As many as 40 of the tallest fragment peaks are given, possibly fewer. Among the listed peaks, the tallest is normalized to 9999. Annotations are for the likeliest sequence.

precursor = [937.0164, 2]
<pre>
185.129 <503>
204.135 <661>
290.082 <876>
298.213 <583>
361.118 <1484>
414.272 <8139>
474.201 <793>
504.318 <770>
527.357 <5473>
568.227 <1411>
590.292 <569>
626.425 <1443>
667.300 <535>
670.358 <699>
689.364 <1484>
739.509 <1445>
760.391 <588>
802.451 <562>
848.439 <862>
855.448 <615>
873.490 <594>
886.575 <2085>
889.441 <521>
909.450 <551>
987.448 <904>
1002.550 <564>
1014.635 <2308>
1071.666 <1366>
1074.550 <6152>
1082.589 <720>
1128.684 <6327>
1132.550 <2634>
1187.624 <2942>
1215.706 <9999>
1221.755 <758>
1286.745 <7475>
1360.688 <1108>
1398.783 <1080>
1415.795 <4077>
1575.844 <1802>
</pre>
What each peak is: 204.135 y2+ +GK; 414.272 y4+ +PL; 527.357 y5+ +L; 626.425 y6+ +V; 739.509 y7+ +L; 886.575 y8+ +F; 1014.635 y10+ +GA; 1071.666 y11+ +G; 1128.684 y12+ +G; 1215.706 y13+ +S; 1286.745 y14+ +A; 1415.795 y15+ +E; 185.129 b2+ +AL; 298.213 b3+ +I; 987.448 b11+; 290.082 C(cam)E internal; 361.118 C(cam)EA internal; 474.201 IC(cam)EA internal
Top candidate: ALIC(cam)EASGGGAFLVLPLGK [99%]
Modifications: carbamidomethylation on C4
Formula: C85H141N21O24S
Precursor error: +0.2 ppm
Share of listed intensity explained: 67%
Cleavages seen: 14 of 18
From protein: Coronin-1A (CORO1A, P31146)
Species: Homo sapiens

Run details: Taxon: Homo sapiens. Sample conditions: material: synovial tissue biopsy; clinical group: rheumatoid arthritis, lymphoid pathotype; treatment: none (treatment-naive); extract: total proteome. The proteins were cleaved with trypsin. The mass spectrometer used for acquisition was Q Exactive.